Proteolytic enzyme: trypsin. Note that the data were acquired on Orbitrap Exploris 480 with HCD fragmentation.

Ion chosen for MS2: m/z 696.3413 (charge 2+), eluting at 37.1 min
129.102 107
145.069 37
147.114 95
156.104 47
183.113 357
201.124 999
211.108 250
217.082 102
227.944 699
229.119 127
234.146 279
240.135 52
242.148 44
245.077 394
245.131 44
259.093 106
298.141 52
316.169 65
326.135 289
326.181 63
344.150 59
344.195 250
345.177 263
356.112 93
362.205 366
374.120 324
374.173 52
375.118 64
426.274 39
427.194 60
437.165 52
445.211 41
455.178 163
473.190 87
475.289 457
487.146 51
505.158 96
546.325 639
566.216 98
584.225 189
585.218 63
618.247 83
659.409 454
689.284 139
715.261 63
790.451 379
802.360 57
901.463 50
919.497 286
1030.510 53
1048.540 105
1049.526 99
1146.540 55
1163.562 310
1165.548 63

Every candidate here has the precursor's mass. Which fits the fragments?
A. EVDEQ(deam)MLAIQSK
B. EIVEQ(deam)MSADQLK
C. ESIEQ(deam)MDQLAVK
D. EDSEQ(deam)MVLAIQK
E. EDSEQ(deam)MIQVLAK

The answer is EVDEQ(deam)MLAIQSK, option A.

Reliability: near certain
Labelled peaks: 147.114 is y1+ +K, 234.146 is y2+ +S, 362.205 is y3+ +Q, 475.289 is y4+ +I, 546.325 is y5+ +A, 659.409 is y6+ +L, 790.451 is y7+ +M, 919.497 is y8+ +Q(deam), 1048.540 is y9+ +E, 1163.562 is y10+ +D, 229.119 is b2+ +EV, 344.150 is b3+ +D, 473.190 is b4+ +E, 129.102 is y1-H2O+, 344.195 is y3-H2O+, 345.177 is y3-NH3+, 1146.540 is y10-NH3+, 211.108 is b2-H2O+, 326.135 is b3-H2O+, 455.178 is b4-H2O+, 584.225 is b5-H2O+, 715.261 is b6-H2O+, 201.124 is a2+, 217.082 is DE-CO internal, 245.077 is DE internal, 245.131 is ML internal, 259.093 is EQ(deam) internal, 316.169 is MLA internal, 356.112 is DEQ(deam)-H2O internal, 374.120 is DEQ(deam) internal, 374.173 is Q(deam)ML internal, 426.274 is LAIQ internal, 445.211 is Q(deam)MLA internal, 505.158 is DEQ(deam)M internal